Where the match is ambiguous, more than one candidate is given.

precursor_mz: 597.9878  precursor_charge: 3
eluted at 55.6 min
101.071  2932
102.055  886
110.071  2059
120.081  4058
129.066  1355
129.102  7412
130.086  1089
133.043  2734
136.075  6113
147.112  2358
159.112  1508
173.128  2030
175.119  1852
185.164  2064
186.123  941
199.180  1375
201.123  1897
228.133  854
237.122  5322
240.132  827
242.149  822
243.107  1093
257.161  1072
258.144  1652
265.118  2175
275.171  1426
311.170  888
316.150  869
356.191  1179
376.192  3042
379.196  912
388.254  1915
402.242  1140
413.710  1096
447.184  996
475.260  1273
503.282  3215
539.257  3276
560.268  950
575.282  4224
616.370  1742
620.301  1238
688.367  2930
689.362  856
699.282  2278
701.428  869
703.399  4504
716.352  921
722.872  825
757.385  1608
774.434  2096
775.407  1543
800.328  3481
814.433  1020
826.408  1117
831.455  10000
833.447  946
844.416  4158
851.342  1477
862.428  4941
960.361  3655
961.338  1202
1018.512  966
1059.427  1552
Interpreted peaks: 147.11 y1 +K | 275.17 y2 +Q | 388.25 y3 +L | 503.28 y4 +D | 616.37 y5 +I | 703.40 y6 +S | 774.43 y7 +A | 831.46 y8 +G | 575.28 b5 | 688.37 b6 +L | 862.43 b8 +SS | 1018.51 b10 +VG | 129.10 y1-H2O | 130.09 y1-NH3 | 257.16 y2-H2O | 258.14 y2-NH3 | 814.43 y8-NH3 | 757.39 b7-H2O | 379.20 b7-H2O(2+) | 844.42 b8-H2O | 129.07 int. GA | 173.13 int. LS-CO | 201.12 int. LS | 228.13 int. VGA | 242.15 int. LQ | 316.15 int. SID | 447.18 int. PDYA | 560.27 int. PDYAL | 101.07 immonium Q | 136.08 immonium Y
Match: KPDYALSSVGASIDLQK - 99%
Modified residues: none | Theoretical neutral mass: 1790.9414 Da | Mass error: +0.1 ppm | Intensity explained: 56% | Cleavages seen: 11 of 16 | Protein: Sperm-associated antigen 4 protein (SPAG4, Q9NPE6) | Position in protein: 256-272 | Residues the ladder does not order: K1-A5

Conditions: The sample comes from Homo sapiens. Conditions of this sample: material: ejaculated spermatozoa. enzyme=trypsin. The technique used to fragment the peptides was HCD.